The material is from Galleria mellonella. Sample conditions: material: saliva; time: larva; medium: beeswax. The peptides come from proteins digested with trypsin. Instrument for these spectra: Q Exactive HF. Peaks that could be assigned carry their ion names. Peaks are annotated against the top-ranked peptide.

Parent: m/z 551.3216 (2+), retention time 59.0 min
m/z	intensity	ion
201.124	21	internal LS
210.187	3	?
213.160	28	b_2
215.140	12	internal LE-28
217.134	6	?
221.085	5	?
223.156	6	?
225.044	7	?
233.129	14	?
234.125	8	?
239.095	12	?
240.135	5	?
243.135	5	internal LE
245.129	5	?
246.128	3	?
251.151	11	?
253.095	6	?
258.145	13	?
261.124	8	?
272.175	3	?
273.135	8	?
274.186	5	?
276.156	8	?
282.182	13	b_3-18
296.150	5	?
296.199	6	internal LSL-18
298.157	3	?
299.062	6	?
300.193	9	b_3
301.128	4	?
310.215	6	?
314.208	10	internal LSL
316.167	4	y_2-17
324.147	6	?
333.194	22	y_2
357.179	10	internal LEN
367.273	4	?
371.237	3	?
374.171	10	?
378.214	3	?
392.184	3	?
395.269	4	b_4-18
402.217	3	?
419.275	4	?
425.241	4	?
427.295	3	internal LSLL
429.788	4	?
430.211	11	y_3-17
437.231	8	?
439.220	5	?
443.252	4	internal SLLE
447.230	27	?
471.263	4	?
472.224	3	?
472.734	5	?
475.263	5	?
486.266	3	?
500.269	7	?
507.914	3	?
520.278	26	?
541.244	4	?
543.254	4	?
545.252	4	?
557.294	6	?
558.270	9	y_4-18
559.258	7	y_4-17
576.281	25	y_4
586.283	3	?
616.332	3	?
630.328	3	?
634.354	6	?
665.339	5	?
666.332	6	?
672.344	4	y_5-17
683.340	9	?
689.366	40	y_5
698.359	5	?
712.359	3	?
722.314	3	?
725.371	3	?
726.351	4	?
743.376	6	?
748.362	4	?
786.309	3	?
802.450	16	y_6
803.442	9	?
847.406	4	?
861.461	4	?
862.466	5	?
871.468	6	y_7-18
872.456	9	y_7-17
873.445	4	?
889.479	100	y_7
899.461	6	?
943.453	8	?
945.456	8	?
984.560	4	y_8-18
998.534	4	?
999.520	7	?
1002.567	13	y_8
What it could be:
* VLSLLENWK (prob. 0.99)
PTMs: none | Calculated monoisotopic mass: 1100.6230 Da | Error: +5.1 ppm | Matched intensity: 47% | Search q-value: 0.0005 | From protein: Arylphorin (LOC113516268, Q24995) | Protein positions: 41-49 | Organism: Galleria mellonella | Order not shown by the fragments: E6-N7, W8-K9